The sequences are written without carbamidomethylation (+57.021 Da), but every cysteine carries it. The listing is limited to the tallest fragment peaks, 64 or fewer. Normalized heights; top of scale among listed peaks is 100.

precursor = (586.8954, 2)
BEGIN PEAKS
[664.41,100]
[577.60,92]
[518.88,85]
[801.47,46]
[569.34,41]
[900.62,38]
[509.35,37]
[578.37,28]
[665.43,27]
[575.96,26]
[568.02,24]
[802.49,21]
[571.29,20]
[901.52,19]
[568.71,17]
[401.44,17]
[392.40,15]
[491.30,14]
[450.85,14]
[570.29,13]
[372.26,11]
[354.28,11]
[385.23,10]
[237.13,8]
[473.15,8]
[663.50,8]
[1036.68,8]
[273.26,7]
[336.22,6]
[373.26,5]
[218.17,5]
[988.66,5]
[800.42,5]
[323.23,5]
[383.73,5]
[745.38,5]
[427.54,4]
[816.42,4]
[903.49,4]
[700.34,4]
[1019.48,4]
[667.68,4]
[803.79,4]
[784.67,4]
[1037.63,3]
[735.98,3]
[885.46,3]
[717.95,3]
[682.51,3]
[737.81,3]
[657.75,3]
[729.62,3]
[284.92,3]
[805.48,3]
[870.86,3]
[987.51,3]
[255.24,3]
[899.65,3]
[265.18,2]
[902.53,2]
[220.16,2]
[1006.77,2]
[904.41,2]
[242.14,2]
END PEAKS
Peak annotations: 255.24 = b2-H2O, 273.26 = b2, 354.28 = b3-H2O, 372.26 = b3, 401.44 = y7++, 450.85 = y8++, 491.30 = b4-H2O, 509.35 = b4, 518.88 = y9++, 577.60 = p-H2O++, 664.41 = y6, 665.43 = y6 isotope, 801.47 = y7, 802.49 = y7 isotope, 900.62 = y8, 901.52 = y8 isotope, 988.66 = b9, 1036.68 = y9, 1037.63 = y9 isotope
Shortlist:
1. K[Label:13C(6)15N(2)]K[Label:13C(6)15N(2)]VHPAVVIR[Label:13C(6)15N(4)], high
Modifications: a heavy SILAC label on K1, a heavy SILAC label on K2 and a heavy SILAC label on R10
Elemental formula: C35[13C]18H95N9[15N]8O11
Calculated monoisotopic mass: 1171.7764 Da
Mass error: -0.1 ppm
Share of listed intensity explained: 63%
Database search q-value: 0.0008
From protein: Large ribosomal subunit protein uL14 (RPL23, P62829)
Position in protein: 74-83
Protein's organism: Homo sapiens
Observed mass: 1171.776 Da

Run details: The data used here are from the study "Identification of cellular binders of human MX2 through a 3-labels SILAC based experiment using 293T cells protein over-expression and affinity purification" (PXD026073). The sample was sourced from Homo sapiens. Recorded for this sample: strain: 293T; material: cell lysate; extract: streptavidin affinity purification. The peptides result from digestion with trypsin. Measurements were performed with LTQ Orbitrap Velos as the instrument. Fragments were measured at unit resolution, so match them within 0.5 m/z.